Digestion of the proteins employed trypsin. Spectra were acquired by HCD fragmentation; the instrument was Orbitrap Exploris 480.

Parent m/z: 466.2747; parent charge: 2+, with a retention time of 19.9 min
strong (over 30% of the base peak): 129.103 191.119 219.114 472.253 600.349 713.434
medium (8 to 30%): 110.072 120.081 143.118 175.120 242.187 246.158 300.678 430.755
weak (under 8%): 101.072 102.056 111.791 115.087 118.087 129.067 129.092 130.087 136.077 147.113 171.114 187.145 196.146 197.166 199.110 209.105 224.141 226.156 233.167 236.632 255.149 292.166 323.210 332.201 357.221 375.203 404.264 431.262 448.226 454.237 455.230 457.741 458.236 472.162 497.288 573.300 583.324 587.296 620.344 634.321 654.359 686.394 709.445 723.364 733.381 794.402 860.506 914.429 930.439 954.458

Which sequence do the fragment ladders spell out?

Precursor neutral mass is 930.535 Da (m/z 466.2747, charge state 2+).

The y ions, taken from the C-terminus, build up from water plus a proton (19.018):
y1 175.120: +156.102 = R
y2 246.158: +71.038 = A
y3 375.203: +129.045 = E
y4 472.253: +97.050 = P
y5 600.349: +128.096 = K
y6 713.434: +113.085 = L/I
y7 860.506: +147.072 = F
Remainder from the last y ion to MH+: 71.04 = A

Stepping through the b ions from the N-terminus, beginning from a proton (1.007):
b2 219.114: +218.107 = perhaps A + F (order unknown)
b3 332.201: +113.087 = L/I
b(n) 686.394: +354.193 = an unread stretch
Whole peptide (MH+, less water) minus the last b ion: 227.14 = perhaps A + R, or L/I + N, or Q + V (order unknown)

Answer: the peptide is AFLKPEAR, with calculated mass 930.529 Da. These steps cannot tell L from I.

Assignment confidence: 0.99
Annotated peaks:
175.120 → y1
246.158 → y2
375.203 → y3
472.253 → y4
236.632 → y4 2+
600.349 → y5
300.678 → y5 2+
713.434 → y6
357.221 → y6 2+
860.506 → y7
430.755 → y7 2+
219.114 → b2
332.201 → b3
686.394 → b6
455.230 → y4-NH3
583.324 → y5-NH3
292.166 → y5-NH3 2+
191.119 → a2
226.156 → int KP
242.187 → int LK
102.056 → imm. E
120.081 → imm. F